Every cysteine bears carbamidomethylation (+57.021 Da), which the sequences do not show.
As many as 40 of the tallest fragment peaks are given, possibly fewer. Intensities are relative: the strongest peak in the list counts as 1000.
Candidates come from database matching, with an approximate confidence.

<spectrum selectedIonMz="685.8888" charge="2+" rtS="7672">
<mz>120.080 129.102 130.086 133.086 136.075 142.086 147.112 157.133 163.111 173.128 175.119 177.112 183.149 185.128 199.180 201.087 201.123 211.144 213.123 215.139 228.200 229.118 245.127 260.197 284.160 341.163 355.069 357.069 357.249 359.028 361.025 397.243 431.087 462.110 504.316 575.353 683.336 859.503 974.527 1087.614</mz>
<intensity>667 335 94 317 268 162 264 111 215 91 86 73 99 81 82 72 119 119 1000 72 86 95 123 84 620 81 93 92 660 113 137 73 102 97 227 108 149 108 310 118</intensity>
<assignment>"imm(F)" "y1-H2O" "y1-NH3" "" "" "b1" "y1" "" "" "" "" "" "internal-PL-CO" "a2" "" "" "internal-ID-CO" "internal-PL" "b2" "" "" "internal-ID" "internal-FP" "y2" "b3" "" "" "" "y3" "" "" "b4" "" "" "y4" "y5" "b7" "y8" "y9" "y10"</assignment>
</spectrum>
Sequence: (+42.01)-VAAIDNGLAFPLK (90%)
Modifications: acetylation on the N-terminus
Elemental formula: C64H103N15O18
Monoisotopic mass: 1369.7606 Da
Mass error: +1.8 ppm
Explained intensity: 72%
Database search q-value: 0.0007
Protein match: Phosphatidylinositol 4-kinase type 2-alpha (PI4K2A, Q9BTU6)
Position in protein: 342-354
Organism: Homo sapiens
Precursor neutral mass: 1369.763 Da
Residues the ladder does not order: N6-G7

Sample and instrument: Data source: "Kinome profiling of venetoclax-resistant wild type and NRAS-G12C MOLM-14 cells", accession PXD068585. The analysed material came from Homo sapiens. Conditions of this sample: strain: MOLM-14; material: cells; genotype: NRAS G12C; extract: multiplexed kinase inhibitor bead enrichment. Digest: trypsin. Instrument and fragmentation method: Q Exactive HF, HCD.